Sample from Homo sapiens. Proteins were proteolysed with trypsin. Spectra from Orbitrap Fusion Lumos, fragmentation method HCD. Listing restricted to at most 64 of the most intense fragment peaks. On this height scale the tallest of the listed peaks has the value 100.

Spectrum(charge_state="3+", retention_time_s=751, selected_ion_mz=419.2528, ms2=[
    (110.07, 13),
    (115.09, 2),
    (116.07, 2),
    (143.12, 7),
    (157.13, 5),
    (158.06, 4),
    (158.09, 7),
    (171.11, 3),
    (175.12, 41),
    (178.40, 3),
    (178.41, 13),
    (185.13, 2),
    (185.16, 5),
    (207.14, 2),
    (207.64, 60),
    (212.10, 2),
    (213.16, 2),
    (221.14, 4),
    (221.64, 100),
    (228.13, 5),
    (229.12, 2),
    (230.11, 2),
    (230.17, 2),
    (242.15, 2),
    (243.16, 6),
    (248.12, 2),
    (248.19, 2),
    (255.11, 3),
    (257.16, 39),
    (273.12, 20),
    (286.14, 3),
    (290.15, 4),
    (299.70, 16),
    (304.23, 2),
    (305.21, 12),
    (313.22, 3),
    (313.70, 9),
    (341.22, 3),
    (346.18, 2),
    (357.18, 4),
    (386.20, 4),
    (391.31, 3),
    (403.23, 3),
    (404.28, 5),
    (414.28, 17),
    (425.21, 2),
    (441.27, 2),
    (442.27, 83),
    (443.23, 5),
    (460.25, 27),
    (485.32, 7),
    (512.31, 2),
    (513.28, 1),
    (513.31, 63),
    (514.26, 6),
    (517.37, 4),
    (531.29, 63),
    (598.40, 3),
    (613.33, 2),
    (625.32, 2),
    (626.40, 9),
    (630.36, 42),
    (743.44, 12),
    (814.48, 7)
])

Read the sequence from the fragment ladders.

The neutral mass of the precursor (m/z 419.2528, 3+) is 1254.737 Da.

y series | from C-terminus | start H2O + H+ (19.018):
y1 175.12: +156.10 = R
y2 290.15: +115.03 = D
y3 403.23: +113.08 = L/I
y4 460.25: +57.02 = G
y5 531.29: +71.04 = A
y6 630.36: +99.07 = V
y7 743.44: +113.08 = L/I
y8 814.48: +71.04 = A
Subtract the last y ion from the whole peptide (MH+): 441.26 = H with the terminal +304.21

Reading the b ions from the N-terminus, with a proton (1.007) as the start:
b1 442.27: +441.26 = H with the terminal +304.21
b2 513.31: +71.04 = A
b3 626.40: +113.09 = L/I

Peptide: (tmtpro)-HALVAGIDR | calculated mass: 1254.737 Da. These steps cannot tell L from I.

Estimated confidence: high
Peak assignments: 110.07 Imm-H | 143.12 internal-VA-CO | 157.13 internal-AL-CO | 158.09 y1-NH3 | 171.11 internal-VA | 175.12 y1 | 185.13 internal-AL | 185.16 internal-LV-CO | 213.16 internal-LV | 221.64 b1^2 | 228.13 internal-VAG | 229.12 internal-ID | 242.15 internal-AGI | 257.16 b2^2 | 273.12 y2-NH3 | 286.14 internal-GID | 290.15 y2 | 305.21 whole tag | 313.70 b3^2 | 341.22 internal-LVAG | 357.18 internal-AGID | 386.20 y3-NH3 | 403.23 y3 | 414.28 a1 | 442.27 b1 | 443.23 y4-NH3 | 460.25 y4 | 485.32 a2 | 513.28 y5-H2O | 513.31 b2 | 514.26 y5-NH3 | 531.29 y5 | 598.40 a3 | 613.33 y6-NH3 | 626.40 b3 | 630.36 y6 | 743.44 y7 | 814.48 y8